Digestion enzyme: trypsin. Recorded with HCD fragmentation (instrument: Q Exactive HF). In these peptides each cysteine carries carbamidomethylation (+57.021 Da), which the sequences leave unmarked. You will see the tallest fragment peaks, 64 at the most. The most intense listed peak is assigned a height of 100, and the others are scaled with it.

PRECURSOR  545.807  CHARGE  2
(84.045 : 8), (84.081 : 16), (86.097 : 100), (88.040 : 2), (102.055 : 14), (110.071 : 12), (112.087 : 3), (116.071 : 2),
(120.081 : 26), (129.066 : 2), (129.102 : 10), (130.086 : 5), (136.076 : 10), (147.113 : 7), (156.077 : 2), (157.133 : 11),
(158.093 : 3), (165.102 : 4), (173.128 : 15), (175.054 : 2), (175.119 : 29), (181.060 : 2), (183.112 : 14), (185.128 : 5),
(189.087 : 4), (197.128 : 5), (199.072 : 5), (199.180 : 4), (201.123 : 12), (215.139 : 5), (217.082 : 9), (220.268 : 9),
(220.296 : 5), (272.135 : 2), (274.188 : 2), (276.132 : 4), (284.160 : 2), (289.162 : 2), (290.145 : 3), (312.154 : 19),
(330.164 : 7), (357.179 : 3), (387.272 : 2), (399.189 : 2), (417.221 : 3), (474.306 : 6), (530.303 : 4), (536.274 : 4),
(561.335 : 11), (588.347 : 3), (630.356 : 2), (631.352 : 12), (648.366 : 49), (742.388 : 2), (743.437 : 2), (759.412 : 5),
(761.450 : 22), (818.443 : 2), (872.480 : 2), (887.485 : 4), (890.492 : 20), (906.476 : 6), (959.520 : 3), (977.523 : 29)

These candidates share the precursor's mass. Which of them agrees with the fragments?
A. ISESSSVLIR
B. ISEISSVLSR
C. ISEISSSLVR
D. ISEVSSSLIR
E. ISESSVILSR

ISEISSSLVR, choice C.

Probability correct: 99%
Peak annotations: 84.045 -> imm. E-H2O, 86.097 -> imm. L/I, 102.055 -> imm. E, 112.087 -> imm. R-NH3, 158.093 -> y(1)-NH3, 173.128 -> a(2), 175.119 -> y(1), 183.112 -> b(2)-H2O, 189.087 -> internal SE-CO, 199.072 -> internal SE-H2O, 201.123 -> b(2), 217.082 -> internal SE, 274.188 -> y(2), 312.154 -> b(3)-H2O, 330.164 -> b(3), 387.272 -> y(3), 474.306 -> y(4), 561.335 -> y(5), 630.356 -> y(6)-H2O, 648.366 -> y(6), 743.437 -> y(7)-H2O, 761.450 -> y(7), 872.480 -> y(8)-H2O, 890.492 -> y(8), 959.520 -> y(9)-H2O, 977.523 -> y(9)